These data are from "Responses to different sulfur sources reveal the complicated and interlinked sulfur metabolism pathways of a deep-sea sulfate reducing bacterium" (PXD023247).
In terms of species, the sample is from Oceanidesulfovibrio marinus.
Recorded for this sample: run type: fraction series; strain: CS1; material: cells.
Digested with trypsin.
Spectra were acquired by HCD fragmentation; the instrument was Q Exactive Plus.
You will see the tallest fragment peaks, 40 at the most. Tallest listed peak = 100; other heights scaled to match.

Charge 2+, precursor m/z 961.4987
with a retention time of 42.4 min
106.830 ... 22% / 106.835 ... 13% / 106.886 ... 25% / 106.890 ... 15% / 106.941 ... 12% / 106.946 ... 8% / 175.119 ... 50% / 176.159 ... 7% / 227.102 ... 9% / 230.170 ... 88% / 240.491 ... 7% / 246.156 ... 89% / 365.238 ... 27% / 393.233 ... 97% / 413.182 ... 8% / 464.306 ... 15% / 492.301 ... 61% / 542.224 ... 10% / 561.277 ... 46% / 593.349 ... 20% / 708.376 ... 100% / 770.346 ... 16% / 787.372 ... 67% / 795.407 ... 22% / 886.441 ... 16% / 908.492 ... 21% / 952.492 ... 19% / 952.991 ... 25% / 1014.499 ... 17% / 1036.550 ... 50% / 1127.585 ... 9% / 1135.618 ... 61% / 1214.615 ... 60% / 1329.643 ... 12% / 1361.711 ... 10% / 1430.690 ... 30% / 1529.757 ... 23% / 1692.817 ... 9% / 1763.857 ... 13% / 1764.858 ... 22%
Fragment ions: 175.119 (y1 +R); 246.156 (y2 +A); 561.277 (y4 +WE); 787.372 (y6 +PE); 886.441 (y7 +V); 1014.499 (y8 +Q); 1127.585 (y9 +I); 1214.615 (y10 +S); 1329.643 (y11 +D); 1430.690 (y12 +T); 1529.757 (y13 +V); 393.233 (b1 +[+229.1629]-Y); 492.301 (b2 +V); 593.349 (b3 +T); 708.376 (b4 +D); 795.407 (b5 +S); 908.492 (b6 +I); 1036.550 (b7 +Q); 1135.618 (b8 +V); 1361.711 (b10 +PE); 770.346 (y6-NH3); 365.238 (a1); 464.306 (a2); 952.492 (precursor-H2O++); 227.102 (internal PE); 413.182 (internal PEW); 542.224 (internal PEWE); 230.170 (intact tag); 952.991 (precursor-H2O++ 13C)
Proposed sequence: [+229.1629]-YVTDSIQVPEWEAR, probability 99%
Chemical formula: C84[13C]4H133N20[15N]O27
Calculated monoisotopic mass: 1920.9784 Da
Mass error: +2.3 ppm
Share of listed intensity explained: 88%
Measured neutral mass: 1920.983 Da
Stretches of unproven order: P9-E10, W11-E12